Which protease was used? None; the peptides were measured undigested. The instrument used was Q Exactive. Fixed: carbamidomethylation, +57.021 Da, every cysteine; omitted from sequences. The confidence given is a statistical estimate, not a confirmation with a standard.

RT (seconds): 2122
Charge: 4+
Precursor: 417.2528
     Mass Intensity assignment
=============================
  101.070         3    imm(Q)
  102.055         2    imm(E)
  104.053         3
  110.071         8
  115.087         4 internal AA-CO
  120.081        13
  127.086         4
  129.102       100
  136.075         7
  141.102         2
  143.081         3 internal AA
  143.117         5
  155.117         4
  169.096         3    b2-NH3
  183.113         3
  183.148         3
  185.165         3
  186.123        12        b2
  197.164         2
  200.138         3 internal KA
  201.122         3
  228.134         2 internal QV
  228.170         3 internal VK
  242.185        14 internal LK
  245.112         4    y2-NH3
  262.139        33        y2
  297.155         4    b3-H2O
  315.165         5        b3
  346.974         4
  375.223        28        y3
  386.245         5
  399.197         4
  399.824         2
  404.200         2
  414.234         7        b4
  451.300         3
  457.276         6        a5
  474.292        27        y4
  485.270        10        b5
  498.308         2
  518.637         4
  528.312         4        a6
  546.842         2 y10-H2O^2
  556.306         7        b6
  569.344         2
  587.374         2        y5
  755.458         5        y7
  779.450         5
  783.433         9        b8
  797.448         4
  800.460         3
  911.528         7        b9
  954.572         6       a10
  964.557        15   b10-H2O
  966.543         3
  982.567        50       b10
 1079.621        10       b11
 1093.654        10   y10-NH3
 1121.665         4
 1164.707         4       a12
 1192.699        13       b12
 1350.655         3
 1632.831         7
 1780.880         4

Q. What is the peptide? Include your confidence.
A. {"GKEVAAQVKAPLVLKD": "99%"}

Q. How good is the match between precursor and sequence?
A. The theoretical m/z is 417.2529, which gives an error of -0.2 ppm.

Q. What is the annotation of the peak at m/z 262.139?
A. Peak m/z 262.139 -> y2: the last 2 residues (KD), charge 1+.